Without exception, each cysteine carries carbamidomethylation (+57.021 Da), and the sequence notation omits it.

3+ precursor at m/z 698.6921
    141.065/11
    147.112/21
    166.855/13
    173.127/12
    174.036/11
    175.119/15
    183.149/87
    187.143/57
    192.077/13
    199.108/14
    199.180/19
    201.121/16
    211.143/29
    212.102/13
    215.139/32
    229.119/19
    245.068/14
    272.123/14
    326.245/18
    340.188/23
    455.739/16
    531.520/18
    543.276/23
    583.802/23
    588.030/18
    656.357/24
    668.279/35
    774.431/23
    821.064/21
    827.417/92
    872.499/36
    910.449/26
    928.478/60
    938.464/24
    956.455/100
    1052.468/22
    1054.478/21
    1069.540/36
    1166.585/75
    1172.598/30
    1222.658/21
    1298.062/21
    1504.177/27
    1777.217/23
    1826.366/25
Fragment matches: [(147.112, "y1"), (199.108, "y3++"), (201.121, "int(VE-CO)"), (211.143, "b2-NH3"), (229.119, "int(VE)"), (340.188, "b3-NH3"), (455.739, "b9-H2O++"), (543.276, "b5"), (583.802, "y10++"), (656.357, "b6"), (827.417, "b8"), (910.449, "b9-H2O"), (928.478, "b9"), (938.464, "y8-H2O"), (956.455, "y8"), (1069.540, "y9"), (1166.585, "y10")]
Possible sequences:
#1 KVEADLNGTPIEVETTSYK [0.90]
Monoisotopic mass: 2093.0528 Da
Error: +0.8 ppm
Explained intensity: 48%
Bonds covered: 8 of 18
From protein: Major outer membrane protein (Bd0427, Q6MQN4)
Organism: Bdellovibrio bacteriovorus
Specificity: one end was not made by the enzyme

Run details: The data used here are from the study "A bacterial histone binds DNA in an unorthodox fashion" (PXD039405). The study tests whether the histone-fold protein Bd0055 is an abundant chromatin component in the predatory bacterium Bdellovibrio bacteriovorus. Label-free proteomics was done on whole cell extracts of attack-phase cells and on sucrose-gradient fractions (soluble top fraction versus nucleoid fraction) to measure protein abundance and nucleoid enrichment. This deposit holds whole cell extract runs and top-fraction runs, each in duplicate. Sample conditions: organism: Bdellovibrio bacteriovorus; material: cells; extract: whole cell extract; method: Q Exactive, HCD, 120 min gradient. Cleavage enzyme: trypsin. The method of fragmentation was HCD.